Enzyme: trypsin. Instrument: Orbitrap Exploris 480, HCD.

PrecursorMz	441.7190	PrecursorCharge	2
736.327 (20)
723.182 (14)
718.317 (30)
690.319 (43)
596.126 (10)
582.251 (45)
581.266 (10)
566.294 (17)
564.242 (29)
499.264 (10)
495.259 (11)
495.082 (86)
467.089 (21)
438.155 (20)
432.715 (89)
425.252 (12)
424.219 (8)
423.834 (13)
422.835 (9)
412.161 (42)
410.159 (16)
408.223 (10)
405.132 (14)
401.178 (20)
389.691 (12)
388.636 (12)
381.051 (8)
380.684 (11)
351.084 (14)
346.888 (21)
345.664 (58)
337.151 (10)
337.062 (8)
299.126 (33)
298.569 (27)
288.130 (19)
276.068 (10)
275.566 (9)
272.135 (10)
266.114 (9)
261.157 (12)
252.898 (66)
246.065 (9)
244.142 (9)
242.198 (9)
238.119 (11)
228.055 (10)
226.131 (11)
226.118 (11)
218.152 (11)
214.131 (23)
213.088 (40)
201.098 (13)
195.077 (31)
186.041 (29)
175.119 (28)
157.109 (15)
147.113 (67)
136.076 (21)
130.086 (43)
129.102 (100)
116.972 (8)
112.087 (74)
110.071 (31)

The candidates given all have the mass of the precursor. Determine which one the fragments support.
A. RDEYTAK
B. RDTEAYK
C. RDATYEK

The answer is A. Matched b and y ions stand at 6 for A, 3 for B and 3 for C.

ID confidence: 95%
Fragment matches:
Imm-R-NH3 112.087
y1-H2O 129.102
y1-NH3 130.086
Imm-Y 136.076
y1 147.113
y2 218.152
a2 244.142
b2 272.135
b3 401.178
parent-H2O++ 432.715
b4 564.242
b6-H2O 718.317
b6 736.327